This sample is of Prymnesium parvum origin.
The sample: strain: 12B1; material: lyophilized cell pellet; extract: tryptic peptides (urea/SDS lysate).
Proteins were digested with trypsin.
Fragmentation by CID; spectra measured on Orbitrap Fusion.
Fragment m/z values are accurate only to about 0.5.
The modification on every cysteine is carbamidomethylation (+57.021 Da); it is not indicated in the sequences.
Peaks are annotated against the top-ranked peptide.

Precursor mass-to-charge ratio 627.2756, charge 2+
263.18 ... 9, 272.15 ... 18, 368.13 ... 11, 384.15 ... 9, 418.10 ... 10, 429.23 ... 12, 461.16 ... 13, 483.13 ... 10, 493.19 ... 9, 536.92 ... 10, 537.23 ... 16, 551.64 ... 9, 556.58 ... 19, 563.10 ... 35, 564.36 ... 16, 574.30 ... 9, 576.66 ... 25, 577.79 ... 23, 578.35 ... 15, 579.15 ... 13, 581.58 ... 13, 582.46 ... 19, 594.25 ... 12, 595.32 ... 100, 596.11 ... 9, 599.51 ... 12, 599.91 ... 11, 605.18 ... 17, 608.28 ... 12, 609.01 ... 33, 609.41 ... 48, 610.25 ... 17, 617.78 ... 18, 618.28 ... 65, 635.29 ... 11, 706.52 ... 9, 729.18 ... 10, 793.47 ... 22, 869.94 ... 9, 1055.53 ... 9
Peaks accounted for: 493.19: y5, 564.36: y6, 635.29: y7, 706.52: y8, 793.47: y9, 1055.53: y11, 461.16: b4, 618.28: p-H2O 2+
Match: TPDM(ox)SAAAGAAM(ox)K
Match confidence: near certain, 99%
PTMs: oxidation on M4 and oxidation on M12
Calculated mass: 1252.5428 Da
Precursor error: -4.9 ppm
Matched intensity: 21%
Bond coverage: 6 of 12
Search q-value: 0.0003
Order taken from the database: T1-P2, D3-M4, G9-K13